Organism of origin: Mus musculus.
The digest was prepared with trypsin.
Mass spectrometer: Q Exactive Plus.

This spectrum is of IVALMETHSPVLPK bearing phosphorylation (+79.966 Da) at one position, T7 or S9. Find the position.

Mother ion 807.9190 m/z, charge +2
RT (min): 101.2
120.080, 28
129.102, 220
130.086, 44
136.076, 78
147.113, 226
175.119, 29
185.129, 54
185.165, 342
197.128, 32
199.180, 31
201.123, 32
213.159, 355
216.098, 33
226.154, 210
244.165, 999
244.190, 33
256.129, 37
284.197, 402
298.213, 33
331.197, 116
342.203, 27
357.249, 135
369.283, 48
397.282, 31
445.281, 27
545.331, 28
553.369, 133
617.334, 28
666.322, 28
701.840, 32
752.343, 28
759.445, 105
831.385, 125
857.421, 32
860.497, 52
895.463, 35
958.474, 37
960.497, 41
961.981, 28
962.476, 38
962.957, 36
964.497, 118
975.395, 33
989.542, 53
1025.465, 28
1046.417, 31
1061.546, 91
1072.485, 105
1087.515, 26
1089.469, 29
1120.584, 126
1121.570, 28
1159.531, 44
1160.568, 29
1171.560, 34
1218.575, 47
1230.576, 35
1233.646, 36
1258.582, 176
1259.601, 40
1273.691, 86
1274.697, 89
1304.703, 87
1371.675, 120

S9 carries the modification: IVALMETHS[Phospho]PVLPK. S9 fits y7+ at 857.421 and b8+ at 895.463; the alternative, T7, fails to.

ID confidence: firm
Fragment matches:
147.113  y1+
244.165  y2+
357.249  y3+
553.369  y5+
857.421  y7+
958.474  y8+
1087.515  y9+
1218.575  y10+
666.322  y11++
701.840  y12++
213.159  b2+
284.197  b3+
397.282  b4+
895.463  b8+
1159.531  b10+
1258.582  b11+
1371.675  b12+
129.102  y1-H2O+
130.086  y1-NH3+
226.154  y2-H2O+
759.445  y7-H3PO4+
860.497  y8-H3PO4+
989.542  y9-H3PO4+
1120.584  y10-H3PO4+
1233.646  y11-H3PO4+
617.334  y11-H3PO4++
1304.703  y12-H3PO4+
964.497  b9-H3PO4+
1061.546  b10-H3PO4+
1273.691  b12-H3PO4+
185.165  a2+
369.283  a4+
185.129  internal AL
197.128  internal PV
1274.697  b12-H3PO4+ 13C